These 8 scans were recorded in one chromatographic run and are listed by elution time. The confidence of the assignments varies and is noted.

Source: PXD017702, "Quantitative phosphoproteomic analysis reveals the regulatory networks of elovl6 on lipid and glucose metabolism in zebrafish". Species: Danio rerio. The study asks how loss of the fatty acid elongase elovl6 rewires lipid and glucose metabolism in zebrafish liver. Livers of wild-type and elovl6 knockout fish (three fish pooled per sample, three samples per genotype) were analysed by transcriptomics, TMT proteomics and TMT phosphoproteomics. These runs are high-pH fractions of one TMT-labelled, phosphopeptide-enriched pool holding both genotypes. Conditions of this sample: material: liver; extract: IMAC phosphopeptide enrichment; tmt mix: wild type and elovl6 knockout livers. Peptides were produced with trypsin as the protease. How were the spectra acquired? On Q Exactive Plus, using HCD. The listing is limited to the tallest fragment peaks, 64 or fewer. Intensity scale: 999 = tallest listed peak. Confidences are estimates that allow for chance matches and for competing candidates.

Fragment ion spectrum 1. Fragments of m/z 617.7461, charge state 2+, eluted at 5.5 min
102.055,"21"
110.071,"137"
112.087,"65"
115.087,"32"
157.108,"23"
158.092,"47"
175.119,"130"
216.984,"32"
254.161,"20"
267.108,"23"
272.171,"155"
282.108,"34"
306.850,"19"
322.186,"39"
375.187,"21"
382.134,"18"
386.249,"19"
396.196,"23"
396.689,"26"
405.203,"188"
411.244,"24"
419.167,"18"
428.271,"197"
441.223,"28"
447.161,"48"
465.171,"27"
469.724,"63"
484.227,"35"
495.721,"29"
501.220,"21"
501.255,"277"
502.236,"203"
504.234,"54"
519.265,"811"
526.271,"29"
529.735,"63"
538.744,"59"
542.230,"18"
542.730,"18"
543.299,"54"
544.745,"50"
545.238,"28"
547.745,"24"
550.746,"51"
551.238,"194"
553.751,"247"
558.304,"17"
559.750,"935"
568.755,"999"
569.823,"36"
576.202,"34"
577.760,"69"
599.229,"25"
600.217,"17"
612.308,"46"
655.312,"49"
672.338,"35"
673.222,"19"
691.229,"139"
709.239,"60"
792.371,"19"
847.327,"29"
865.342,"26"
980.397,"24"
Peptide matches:
* (ac)-SS(ph)EHEDRPR (fairly confident, 95%)
* (ac)-S(ph)SEHEDRPR (doubtful, 5%)
Formula: C45H72N17O22P
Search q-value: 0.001
Source protein: RNA helicase (eif4a1a, Q802C9)
Measured neutral mass: 1233.478 Da
Peaks accounted for (top candidate):
mz,ion
568.755,parent-98^2+
428.271,y3
405.203,y6^2+
272.171,y2
110.071,imm. H
175.119,y1
112.087,imm. R-17
469.724,y7^2+
709.239,b6-98
543.299,y4
504.234,y8-98^2+
655.312,y5-17
158.092,y1-17
672.338,y5
526.271,y4-17
465.171,b4-98
865.342,b7-98
396.689,y6-17^2+
411.244,y3-17
157.108,y1-18
396.196,y6-18^2+
102.055,a1
254.161,y2-18
792.371,y6-17
382.134,internal HED

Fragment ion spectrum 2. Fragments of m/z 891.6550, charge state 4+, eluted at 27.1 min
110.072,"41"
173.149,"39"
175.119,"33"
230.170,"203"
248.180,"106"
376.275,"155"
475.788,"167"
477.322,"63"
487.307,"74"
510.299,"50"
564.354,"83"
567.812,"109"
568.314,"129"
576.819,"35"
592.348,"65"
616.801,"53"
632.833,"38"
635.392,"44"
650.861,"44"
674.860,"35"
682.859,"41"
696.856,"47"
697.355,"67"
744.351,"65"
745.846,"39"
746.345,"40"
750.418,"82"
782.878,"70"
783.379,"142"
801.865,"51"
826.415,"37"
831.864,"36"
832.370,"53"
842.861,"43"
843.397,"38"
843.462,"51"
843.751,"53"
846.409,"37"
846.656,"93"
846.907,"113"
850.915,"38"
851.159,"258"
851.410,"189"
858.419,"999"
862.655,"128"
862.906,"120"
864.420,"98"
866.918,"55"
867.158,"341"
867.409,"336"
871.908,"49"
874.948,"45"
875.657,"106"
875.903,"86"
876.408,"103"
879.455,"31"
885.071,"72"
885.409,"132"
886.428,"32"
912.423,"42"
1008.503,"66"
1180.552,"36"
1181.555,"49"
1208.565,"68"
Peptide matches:
* (tmt)-K(tmt)VSAEM(ox)EDES(ph)SVDDSYRENMDSEK(tmt) (tentative, 45%)
* (tmt)-K(tmt)VSAEM(ox)EDESS(ph)VDDSYRENMDSEK(tmt) (tentative, 40%)
Source protein: Sodium-coupled neutral amino acid transporter 4 isoform X1 (slc38a4, A0AC58J6E0)
Measured neutral mass: 3562.591 Da
Peaks accounted for (top candidate):
mz,ion
867.158,parent-98^4+
867.409,parent-98^4+ isotope
230.170,intact tag
376.275,y1
875.657,parent-64^4+
875.903,parent-64^4+ isotope
487.307,b5^2+
592.348,y3
744.351,y10^2+
801.865,y11^2+
874.948,b12-98^2+
682.859,b8^2+

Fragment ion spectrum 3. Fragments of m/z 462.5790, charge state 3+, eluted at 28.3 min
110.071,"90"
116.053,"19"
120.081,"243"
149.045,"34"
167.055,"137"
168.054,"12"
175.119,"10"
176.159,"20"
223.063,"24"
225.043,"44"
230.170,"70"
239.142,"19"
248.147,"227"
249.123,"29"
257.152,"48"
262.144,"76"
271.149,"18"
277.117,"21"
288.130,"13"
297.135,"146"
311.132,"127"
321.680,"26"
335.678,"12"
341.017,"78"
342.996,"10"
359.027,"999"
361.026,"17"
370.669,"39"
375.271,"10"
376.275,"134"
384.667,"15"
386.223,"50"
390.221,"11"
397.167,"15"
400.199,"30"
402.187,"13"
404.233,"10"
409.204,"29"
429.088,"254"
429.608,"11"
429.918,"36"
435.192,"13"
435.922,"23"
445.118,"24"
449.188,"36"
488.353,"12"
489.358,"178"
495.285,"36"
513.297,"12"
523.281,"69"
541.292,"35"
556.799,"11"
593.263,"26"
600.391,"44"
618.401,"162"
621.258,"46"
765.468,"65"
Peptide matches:
* (tmt)-S(ph)SHFELK(tmt) (fairly confident, 95%)
Formula: C54[13C]8H99N12[15N]2O19P
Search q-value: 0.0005
Source protein: Semaphorin-4G (sema4gb, A0A8M1RFA4)
Measured neutral mass: 1384.715 Da
Peaks accounted for:
mz,ion
120.081,imm. F
489.358,y2
618.401,y3
376.275,y1
311.132,b3^2+
110.071,imm. H
262.144,b3-98^2+
230.170,intact tag
523.281,b3-98
765.468,y4
386.223,b2-98
621.258,b3
600.391,y3-18
449.188,b5^2+
495.285,y6^2+
429.918,parent-98^3+
400.199,b5-98^2+
593.263,a3
384.667,b4^2+
397.167,b1
335.678,b4-98^2+

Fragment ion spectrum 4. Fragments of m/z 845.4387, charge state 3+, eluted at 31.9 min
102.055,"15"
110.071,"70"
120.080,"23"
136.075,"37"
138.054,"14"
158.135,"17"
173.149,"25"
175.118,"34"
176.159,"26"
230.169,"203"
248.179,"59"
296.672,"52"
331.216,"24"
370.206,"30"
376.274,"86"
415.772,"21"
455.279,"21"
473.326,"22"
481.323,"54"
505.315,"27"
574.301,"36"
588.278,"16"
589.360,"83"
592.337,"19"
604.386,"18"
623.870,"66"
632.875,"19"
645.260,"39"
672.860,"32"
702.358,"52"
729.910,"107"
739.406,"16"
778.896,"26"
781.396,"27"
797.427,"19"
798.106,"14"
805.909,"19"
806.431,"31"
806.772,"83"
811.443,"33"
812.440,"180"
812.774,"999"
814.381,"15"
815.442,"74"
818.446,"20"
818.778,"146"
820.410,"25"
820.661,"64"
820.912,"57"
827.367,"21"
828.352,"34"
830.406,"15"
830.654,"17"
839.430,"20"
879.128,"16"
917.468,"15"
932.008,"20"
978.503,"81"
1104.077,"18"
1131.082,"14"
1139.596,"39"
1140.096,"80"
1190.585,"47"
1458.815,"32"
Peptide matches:
* (tmt)-TNEGALYPDS(ph)SEK(tmt)VEK(tmt) (leaning, 70%)
* (tmt)-TNEGALYPDSS(ph)EK(tmt)VEK(tmt) (doubtful, 25%)
Source protein: ferroxidase (cp, Q7ZU12)
Measured neutral mass: 2533.294 Da
Peaks accounted for (top candidate):
mz,ion
812.774,parent-98^3+
230.169,intact tag
729.910,y9-98^2+
376.274,y1
589.360,y6^2+
978.503,b7
815.442,b6
623.870,y7-98^2+
481.323,y4^2+
702.358,b5
1190.585,b9
136.075,imm. Y
574.301,b3
811.443,y10-98^2+
672.860,y7^2+
1458.815,y9-98
505.315,y2
778.896,y9^2+
331.216,b1
839.430,parent-18^3+
932.008,y13-98^2+
797.427,b6-18
604.386,y3
102.055,imm. E

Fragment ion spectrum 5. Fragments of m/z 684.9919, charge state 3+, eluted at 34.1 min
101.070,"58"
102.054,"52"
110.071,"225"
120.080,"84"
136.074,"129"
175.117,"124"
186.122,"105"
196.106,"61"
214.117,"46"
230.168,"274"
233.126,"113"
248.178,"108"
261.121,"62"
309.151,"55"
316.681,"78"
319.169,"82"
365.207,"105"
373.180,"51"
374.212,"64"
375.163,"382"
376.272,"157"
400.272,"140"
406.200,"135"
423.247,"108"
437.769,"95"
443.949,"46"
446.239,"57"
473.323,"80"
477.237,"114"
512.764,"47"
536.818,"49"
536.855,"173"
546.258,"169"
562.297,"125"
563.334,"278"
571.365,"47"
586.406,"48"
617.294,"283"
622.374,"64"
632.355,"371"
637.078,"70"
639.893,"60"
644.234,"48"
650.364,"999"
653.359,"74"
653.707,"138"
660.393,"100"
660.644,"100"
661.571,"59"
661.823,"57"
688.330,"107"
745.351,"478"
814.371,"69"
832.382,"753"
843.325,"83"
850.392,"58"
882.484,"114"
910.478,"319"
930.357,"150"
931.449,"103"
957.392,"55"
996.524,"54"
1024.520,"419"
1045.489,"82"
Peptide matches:
* (tmt)-GLYSPYNVSGAAS(ph)ASGSR (confident, 99%)
Formula: C82[13C]4H135N23[15N]O32P
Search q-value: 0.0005
Source protein: Plectin isoform X1 (plecb, A0A8M9PDC8)
Measured neutral mass: 2051.954 Da
Peaks accounted for:
mz,ion
650.364,b4
832.382,y10-98
745.351,y9-98
1024.520,b7
375.163,internal PYN
632.355,b4-18
910.478,b6
617.294,y7-98
563.334,b3
230.168,intact tag
546.258,y6-98
930.357,y10
400.272,b2
406.200,y4
136.074,imm. Y
175.117,y1
882.484,a6
477.237,y5
233.126,internal PY-28
688.330,y8-98
186.122,internal NV-28
931.449,y11-98
843.325,y9
319.169,y3
1045.489,y12-98
622.374,a4
261.121,internal PY
309.151,y7-98^2+
996.524,a7
373.180,y9-98^2+
644.234,y6
214.117,internal NV

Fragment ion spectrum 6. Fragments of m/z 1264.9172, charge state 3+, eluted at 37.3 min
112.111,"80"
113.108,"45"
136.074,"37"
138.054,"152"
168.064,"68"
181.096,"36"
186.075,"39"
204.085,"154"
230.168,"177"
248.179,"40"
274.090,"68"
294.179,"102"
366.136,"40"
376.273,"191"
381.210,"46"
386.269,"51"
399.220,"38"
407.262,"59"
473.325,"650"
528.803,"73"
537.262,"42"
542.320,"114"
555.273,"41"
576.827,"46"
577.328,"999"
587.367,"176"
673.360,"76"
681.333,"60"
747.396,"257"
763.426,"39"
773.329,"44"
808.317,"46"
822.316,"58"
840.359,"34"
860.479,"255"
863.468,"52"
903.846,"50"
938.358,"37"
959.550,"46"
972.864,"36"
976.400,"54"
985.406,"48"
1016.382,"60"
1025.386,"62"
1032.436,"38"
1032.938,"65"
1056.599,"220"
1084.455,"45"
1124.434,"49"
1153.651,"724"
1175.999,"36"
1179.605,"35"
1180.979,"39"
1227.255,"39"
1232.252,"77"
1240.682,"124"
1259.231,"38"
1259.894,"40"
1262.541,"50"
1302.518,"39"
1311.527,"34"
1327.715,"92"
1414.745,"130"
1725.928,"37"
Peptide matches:
* (tmt)-RSS(ph)MSSSC(cam)GSSGYYSSSPTLSSSPPVLC(cam)NPK(tmt) (tentative, 45%)
* (tmt)-RS(ph)SMSSSC(cam)GSSGYYSSSPTLSSSPPVLC(cam)NPK(tmt) (tentative, 40%)
* (tmt)-RSSMS(ph)SSC(cam)GSSGYYSSSPTLSSSPPVLC(cam)NPK(tmt) (doubtful, 5%)
Source protein: DEP domain-containing MTOR-interacting protein (deptor, A0A8M2BKU4)
Measured neutral mass: 3791.730 Da
Peaks accounted for (top candidate):
mz,ion
577.328,y8^2+
1153.651,y8
473.325,y2
747.396,y4
860.479,y5
1056.599,y7
376.273,y1
230.168,intact tag
587.367,y3
1414.745,y11
1240.682,y9
542.320,b3-98
294.179,internal PPV
1327.715,y10
1232.252,parent-98^3+
673.360,b4-98
528.803,y7^2+
1025.386,b17-18^2+
681.333,internal PPVLC(cam)N
407.262,internal PPVL
822.316,b13^2+
863.468,y14^2+
386.269,b1
903.846,b14^2+
1124.434,b19-18^2+
985.406,b17-98^2+
381.210,internal SPPV
959.550,y6
1084.455,b19-98^2+
773.329,b13-98^2+
1180.979,b20-18^2+
399.220,internal SPTL
1032.436,b7
1259.231,parent-17^3+
1725.928,y14
938.358,b15-18^2+
136.074,imm. Y
1311.527,b23-18^2+
840.359,b5-18

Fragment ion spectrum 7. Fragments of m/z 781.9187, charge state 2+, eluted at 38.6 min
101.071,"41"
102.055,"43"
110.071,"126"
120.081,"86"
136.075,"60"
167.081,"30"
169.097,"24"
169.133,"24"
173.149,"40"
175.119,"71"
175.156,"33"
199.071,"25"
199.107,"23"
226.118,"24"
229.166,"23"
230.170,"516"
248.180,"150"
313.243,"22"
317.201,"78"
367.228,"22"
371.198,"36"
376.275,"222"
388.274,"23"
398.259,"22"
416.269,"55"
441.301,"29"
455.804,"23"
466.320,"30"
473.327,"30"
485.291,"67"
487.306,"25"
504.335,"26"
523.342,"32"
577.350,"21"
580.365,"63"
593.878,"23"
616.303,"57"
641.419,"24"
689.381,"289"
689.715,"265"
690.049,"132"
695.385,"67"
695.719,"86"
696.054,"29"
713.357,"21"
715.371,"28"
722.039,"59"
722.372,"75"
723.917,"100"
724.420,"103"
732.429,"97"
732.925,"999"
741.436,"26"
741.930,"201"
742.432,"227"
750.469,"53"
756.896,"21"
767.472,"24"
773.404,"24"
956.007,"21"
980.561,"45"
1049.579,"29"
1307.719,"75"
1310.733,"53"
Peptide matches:
* (tmt)-SVS(ph)TEGLGFK(tmt) (fairly confident, 85%)
Formula: C61[13C]8H114N13[15N]2O23P
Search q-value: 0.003
Source protein: Calmodulin-regulated spectrin-associated protein 2 isoform X1 (camsap2b, A0AC58HVF8)
Measured neutral mass: 1561.823 Da
Peaks accounted for:
mz,ion
732.925,parent-98^2+
230.170,intact tag
376.275,y1
120.081,imm. F
317.201,b1
485.291,b3-98
580.365,y3
416.269,b2
750.469,y5
980.561,y7
102.055,imm. E
523.342,y2
1049.579,y8-98
773.404,parent-17^2+
388.274,a2
398.259,b2-18
367.228,y5-17^2+

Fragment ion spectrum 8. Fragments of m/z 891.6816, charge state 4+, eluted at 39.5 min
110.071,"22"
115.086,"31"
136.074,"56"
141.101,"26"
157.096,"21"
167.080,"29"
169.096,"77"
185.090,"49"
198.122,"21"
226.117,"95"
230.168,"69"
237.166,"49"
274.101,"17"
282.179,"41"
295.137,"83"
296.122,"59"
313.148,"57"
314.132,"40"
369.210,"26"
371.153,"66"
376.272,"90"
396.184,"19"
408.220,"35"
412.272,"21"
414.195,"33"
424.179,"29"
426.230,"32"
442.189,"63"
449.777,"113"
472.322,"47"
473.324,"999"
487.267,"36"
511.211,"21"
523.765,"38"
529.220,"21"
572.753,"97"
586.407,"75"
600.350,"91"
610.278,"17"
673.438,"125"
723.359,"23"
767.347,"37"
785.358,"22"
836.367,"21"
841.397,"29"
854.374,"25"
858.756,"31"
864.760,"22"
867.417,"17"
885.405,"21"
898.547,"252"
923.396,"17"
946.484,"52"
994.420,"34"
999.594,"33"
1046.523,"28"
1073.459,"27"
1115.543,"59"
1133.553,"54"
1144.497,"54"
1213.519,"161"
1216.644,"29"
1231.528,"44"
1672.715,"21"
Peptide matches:
* (tmt)-TSS(ph)ISSSNASPSEGAPALSGSYGC(cam)TPQSLPK(tmt) (tentative, 40%)
* (tmt)-TS(ph)SISSSNASPSEGAPALSGSYGC(cam)TPQSLPK(tmt) (tentative, 40%)
* (tmt)-T(ph)SSISSSNASPSEGAPALSGSYGC(cam)TPQSLPK(tmt) (doubtful, 5%)
Source protein: La-related protein 1B isoform X1 (larp1b, A0AB32TBB5)
Measured neutral mass: 3562.697 Da
Peaks accounted for (top candidate):
mz,ion
473.324,y2
898.547,y6
1213.519,b10-18
673.438,y4
449.777,y6^2+
226.117,internal PQ
600.350,b4-98
376.272,y1
295.137,internal PQS-18
169.096,internal AP
586.407,y3
230.168,intact tag
371.153,internal PSEG
442.189,internal PSEGA
296.122,internal PSE-18
313.148,internal PQS
136.074,imm. Y
1144.497,b9
1133.553,b10-98
946.484,y16^2+
237.166,y2^2+
185.090,internal SP
1231.528,b10
282.179,internal PAL
314.132,internal PSE
767.347,b5-18
487.267,b3-98
999.594,y7
414.195,internal TPQS
426.230,internal PQSL
1216.644,y9
167.080,internal SP-18
1046.523,b9-98
1073.459,b8
369.210,internal PALS
141.101,internal AP-28
854.374,b6-18
785.358,b5
198.122,internal PQ-28
1672.715,b15
157.096,internal SP-28
274.101,internal SEG